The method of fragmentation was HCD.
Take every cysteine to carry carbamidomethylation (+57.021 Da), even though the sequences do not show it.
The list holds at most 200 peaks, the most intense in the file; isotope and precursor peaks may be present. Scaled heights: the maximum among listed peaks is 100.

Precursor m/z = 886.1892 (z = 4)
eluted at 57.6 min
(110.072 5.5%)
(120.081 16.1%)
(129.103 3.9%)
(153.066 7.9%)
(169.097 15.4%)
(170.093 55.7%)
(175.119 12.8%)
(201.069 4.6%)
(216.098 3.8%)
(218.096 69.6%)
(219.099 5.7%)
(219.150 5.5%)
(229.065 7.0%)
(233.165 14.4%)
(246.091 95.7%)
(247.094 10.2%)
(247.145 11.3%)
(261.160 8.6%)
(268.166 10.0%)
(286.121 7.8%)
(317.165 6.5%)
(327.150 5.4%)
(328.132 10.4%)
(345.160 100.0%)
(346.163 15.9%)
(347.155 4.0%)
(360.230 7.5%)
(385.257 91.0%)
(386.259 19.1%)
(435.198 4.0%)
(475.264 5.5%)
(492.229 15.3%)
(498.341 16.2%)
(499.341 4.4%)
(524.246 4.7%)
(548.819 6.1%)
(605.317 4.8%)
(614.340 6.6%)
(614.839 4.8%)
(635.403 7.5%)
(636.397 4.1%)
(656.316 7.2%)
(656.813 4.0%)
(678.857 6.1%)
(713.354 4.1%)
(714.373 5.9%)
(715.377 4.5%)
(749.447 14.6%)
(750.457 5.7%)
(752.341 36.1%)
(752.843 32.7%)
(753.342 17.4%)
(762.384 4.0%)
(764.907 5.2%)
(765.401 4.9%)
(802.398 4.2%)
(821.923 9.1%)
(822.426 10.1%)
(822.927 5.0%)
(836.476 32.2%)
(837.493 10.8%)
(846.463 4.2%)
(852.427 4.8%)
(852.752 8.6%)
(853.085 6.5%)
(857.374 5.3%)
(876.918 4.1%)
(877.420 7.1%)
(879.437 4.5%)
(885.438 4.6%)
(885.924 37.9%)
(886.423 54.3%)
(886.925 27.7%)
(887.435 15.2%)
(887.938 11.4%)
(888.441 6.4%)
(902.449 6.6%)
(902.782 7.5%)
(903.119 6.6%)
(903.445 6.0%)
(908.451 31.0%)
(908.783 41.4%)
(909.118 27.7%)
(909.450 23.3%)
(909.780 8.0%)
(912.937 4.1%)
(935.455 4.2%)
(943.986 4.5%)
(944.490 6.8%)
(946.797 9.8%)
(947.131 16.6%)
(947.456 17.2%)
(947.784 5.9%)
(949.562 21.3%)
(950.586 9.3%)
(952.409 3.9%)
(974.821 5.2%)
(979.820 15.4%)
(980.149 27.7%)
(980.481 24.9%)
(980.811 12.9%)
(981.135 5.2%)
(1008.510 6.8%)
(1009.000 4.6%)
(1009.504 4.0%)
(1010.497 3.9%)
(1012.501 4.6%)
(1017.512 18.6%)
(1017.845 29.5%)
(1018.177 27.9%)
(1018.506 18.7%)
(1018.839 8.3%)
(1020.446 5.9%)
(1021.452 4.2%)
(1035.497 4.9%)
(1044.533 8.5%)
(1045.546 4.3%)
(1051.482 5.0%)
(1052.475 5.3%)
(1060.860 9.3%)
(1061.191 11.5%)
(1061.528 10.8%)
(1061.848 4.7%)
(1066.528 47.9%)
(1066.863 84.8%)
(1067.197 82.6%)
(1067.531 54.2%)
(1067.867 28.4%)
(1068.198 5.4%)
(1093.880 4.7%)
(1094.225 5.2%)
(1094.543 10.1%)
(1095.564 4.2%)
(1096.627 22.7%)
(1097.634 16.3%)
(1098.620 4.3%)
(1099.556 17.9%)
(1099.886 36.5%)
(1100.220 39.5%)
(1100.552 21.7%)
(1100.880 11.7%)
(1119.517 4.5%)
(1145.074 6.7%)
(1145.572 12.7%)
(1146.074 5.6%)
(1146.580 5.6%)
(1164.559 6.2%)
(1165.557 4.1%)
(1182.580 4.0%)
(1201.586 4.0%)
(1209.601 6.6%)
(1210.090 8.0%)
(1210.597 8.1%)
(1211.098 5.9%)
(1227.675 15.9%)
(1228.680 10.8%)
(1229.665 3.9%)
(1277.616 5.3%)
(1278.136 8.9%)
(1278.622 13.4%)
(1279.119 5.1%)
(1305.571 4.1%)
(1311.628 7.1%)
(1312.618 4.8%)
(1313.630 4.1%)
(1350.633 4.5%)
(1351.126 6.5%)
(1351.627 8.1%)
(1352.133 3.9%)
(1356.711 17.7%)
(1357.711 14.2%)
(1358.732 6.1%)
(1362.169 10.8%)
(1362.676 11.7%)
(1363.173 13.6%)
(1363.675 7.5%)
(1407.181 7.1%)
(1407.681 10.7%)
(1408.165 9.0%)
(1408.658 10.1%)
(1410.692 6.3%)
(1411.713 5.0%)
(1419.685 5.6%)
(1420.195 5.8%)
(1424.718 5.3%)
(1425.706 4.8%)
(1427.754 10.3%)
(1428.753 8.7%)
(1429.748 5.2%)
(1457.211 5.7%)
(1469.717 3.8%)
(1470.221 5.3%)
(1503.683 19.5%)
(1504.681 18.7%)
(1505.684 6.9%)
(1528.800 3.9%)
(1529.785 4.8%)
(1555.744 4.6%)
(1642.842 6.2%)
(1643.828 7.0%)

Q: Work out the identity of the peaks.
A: 175.119 [y1 +R] | 385.257 [y3 +PL] | 498.341 [y4 +I] | 635.403 [y5 +H] | 749.447 [y6 +N] | 836.476 [y7 +S] | 949.562 [y8 +L] | 1096.627 [y9 +F] | 548.819 [y9²⁺] | 1227.675 [y10 +M] | 614.340 [y10²⁺] | 1356.711 [y11 +E] | 678.857 [y11²⁺] | 1427.754 [y12 +A] | 714.373 [y12²⁺] | 1528.800 [y13 +T] | 764.907 [y13²⁺] | 1642.842 [y14 +N] | 821.923 [y14²⁺] | 943.986 [y16²⁺ +LM] | 1008.510 [y17²⁺ +E] | 1094.543 [y19²⁺ +TA] | 1145.074 [y20²⁺ +T] | 1209.601 [y21²⁺ +E] | 1278.136 [y22²⁺ +H] | 852.427 [y22³⁺] | 1362.169 [y24²⁺ +PA] | 908.451 [y24³⁺] | 1419.685 [y25²⁺ +D] | 946.797 [y25³⁺] | 979.820 [y26³⁺ +V] | 1017.512 [y27³⁺ +I] | 1066.528 [y28³⁺ +F] | 1099.556 [y29³⁺ +V] | 246.091 [b2 +NM] | 345.160 [b3 +V] | 492.229 [b4 +F] | 605.317 [b5 +I] | 1410.692 [y25-H2O²⁺] | 229.065 [b2-NH3] | 327.150 [b3-H2O] | 328.132 [b3-NH3] | 218.096 [a2] | 317.165 [a3] | 169.097 [internal-PA] | 216.098 [internal-NT] | 219.150 [internal-VF-CO] | 233.165 [internal-FI-CO] | 247.145 [internal-VF] | 261.160 [internal-FI] | 360.230 [internal-VFI] | 435.198 [internal-PAHE] | 110.072 [imm. H] | 120.081 [imm. F] | 219.099 [a2 13C] | 247.094 [b2 13C] | 346.163 [b3 13C] | 386.259 [y3 13C] | 499.341 [y4 13C] | 614.839 [y10²⁺ 13C] | 750.457 [y6 13C] | 765.401 [y13²⁺ 13C] | 822.426 [y14²⁺ 13C] | 822.927 [y14²⁺ 13C2] | 908.783 [y24³⁺ 13C] | 909.118 [y24³⁺ 13C2] | 909.450 [y24³⁺ 13C3] | 944.490 [y16²⁺ 13C] | 947.131 [y25³⁺ 13C] | 980.149 [y26³⁺ 13C] | 980.481 [y26³⁺ 13C2] | 980.811 [y26³⁺ 13C3] | 1017.845 [y27³⁺ 13C] | 1018.177 [y27³⁺ 13C2] | 1018.506 [y27³⁺ 13C3] | 1066.863 [y28³⁺ 13C] | 1067.197 [y28³⁺ 13C2] | 1067.531 [y28³⁺ 13C3] | 1097.634 [y9 13C] | 1099.886 [y29³⁺ 13C] | 1100.220 [y29³⁺ 13C2] | 1100.552 [y29³⁺ 13C3] | 1145.572 [y20²⁺ 13C] | 1146.074 [y20²⁺ 13C2] | 1146.580 [y20²⁺ 13C3] | 1228.680 [y10 13C] | 1357.711 [y11 13C] | 1362.676 [y24²⁺ 13C] | 1363.173 [y24²⁺ 13C2] | 1363.675 [y24²⁺ 13C3] | 1420.195 [y25²⁺ 13C] | 1428.753 [y12 13C] | 1429.748 [y12 13C2]

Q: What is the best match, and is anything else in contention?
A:
* NMVFIVDPAHETTAELMNTAEMFLSNHIPLR (99%)

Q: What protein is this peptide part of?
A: UDP-glucose:glycoprotein glucosyltransferase 1 (UGGT1, Q9NYU2), residues 498 to 528.

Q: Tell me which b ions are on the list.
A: b2, b3, b4 and b5.

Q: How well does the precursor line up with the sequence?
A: The calculated m/z is 886.1874, so the error is +2.1 ppm.